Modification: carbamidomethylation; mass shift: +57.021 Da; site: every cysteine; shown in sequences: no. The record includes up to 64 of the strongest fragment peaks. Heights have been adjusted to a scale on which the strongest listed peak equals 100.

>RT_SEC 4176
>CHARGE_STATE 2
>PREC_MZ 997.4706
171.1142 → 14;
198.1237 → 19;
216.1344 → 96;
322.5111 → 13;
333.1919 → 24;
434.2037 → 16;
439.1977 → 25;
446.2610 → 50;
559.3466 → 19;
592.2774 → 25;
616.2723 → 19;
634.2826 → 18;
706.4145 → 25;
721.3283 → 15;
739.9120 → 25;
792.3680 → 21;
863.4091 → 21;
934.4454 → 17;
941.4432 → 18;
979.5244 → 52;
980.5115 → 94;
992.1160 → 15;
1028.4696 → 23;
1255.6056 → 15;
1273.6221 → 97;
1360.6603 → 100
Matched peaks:
1360.6603 y12
333.1919 y2
863.4091 y7
792.3680 y6
616.2723 b5-18
634.2826 b5
934.4454 y8
434.2037 internal SKW(diox)
1255.6056 b12-18
Potential peptides:
1) EASKW(diox)SPELAAACEVWK, outside chance
Precursor neutral mass: 1992.927 Da

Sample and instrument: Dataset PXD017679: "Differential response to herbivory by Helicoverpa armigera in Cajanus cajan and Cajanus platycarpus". Source species: Cajanus cajan. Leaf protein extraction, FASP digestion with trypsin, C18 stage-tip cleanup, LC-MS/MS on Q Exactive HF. Recorded for this sample: material: leaf. Proteins were subjected to digestion with trypsin. Acquisition was done on Q Exactive HF.